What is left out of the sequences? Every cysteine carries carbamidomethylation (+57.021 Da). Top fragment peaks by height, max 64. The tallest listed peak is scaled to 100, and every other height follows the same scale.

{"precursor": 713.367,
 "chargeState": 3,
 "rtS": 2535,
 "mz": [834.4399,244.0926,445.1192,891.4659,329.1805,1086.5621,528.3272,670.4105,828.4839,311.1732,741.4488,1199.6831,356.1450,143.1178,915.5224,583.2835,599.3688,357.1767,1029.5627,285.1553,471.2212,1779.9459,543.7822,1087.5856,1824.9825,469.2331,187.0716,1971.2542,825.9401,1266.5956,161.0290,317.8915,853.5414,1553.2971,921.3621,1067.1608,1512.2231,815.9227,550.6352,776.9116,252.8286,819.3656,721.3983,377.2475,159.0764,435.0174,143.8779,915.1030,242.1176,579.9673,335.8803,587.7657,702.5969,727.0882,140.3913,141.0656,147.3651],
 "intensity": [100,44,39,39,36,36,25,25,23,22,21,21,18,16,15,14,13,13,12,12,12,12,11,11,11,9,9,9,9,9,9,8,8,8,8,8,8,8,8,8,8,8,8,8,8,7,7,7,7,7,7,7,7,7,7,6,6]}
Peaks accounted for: y5 528.33; y6 +A 599.37; y7 +A 670.41; y8 +A 741.45; y9 +S 828.48; y10 +S 915.52; y11 +N 1029.56; y12 +G 1086.56; y12 2+ 543.78; y13 +L 1199.68; y15 2+ +EL 721.40; y17 2+ +PE 834.44; y18 2+ +N 891.47; b2 +AD 187.07; b3 +G 244.09; b4 +I 357.18; b5 +N 471.22; y16-H2O 2+ 776.91; y17-NH3 2+ 825.94; a2 159.08; a4 329.18; int GIN 285.16; int AAAP 311.17; int PEE 356.15; int PEEL 469.23
Shortlist:
1) ADGINPEELLGNSSAAAPRAGK - 99%
Elemental formula: C89H148N28O33
Bonds covered: 14 of 21
Taxon: Escherichia coli
Measured neutral mass: 2137.079 Da
Stretches of unproven order: A1-D2, P6-E7, E8-L9, P18-K22

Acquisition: The sample under study is from Escherichia coli. Protease for the digest: trypsin. The peptide ions were fragmented by HCD; the mass spectrometer was LTQ Orbitrap Elite.